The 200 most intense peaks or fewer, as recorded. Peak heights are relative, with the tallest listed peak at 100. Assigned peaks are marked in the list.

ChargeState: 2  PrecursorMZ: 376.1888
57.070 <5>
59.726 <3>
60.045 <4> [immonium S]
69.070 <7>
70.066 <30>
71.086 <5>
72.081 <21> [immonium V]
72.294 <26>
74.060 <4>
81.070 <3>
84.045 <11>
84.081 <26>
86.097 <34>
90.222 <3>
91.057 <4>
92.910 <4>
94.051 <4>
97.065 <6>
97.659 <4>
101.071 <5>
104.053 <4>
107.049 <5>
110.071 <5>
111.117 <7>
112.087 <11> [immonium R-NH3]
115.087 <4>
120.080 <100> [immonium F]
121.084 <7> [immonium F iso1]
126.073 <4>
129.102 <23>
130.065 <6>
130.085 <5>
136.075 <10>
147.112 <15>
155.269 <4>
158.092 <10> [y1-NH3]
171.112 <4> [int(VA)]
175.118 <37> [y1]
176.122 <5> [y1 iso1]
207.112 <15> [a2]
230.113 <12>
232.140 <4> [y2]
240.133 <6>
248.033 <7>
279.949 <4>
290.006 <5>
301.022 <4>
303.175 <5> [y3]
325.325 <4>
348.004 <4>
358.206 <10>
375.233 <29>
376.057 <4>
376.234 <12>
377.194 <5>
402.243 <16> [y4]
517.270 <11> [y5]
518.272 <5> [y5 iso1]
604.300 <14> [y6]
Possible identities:
1. FSDVAGR - 99%
Calculated mass: 750.3661 Da
Mass error: -4.0 ppm
Share of listed intensity explained: 42%
Bond coverage: 6 of 6
Protein match: Large ribosomal subunit protein bL17 (rplQ, A0A0K2GAN0)
Location: 80-86
Protein's organism: Nitrospira moscoviensis
Cleavage: one end was not made by the enzyme
Stretches of unproven order: none

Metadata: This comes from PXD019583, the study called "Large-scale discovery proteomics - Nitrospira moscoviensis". Species: Nitrospira moscoviensis. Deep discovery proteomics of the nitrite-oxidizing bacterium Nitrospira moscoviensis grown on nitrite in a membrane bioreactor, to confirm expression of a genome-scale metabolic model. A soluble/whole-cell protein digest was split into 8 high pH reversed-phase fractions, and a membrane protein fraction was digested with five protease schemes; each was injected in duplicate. Recorded for this sample: run type: fraction series; strain: M-1; genome: NZ_CP011801.1; material: cells; medium: NOB mineral salts medium with nitrite; setting: membrane bioreactor, steady state; extract: soluble protein fraction, high pH reversed-phase fractionated; fraction: high pH fraction 2. The protease used was trypsin. MS instrument: Q Exactive.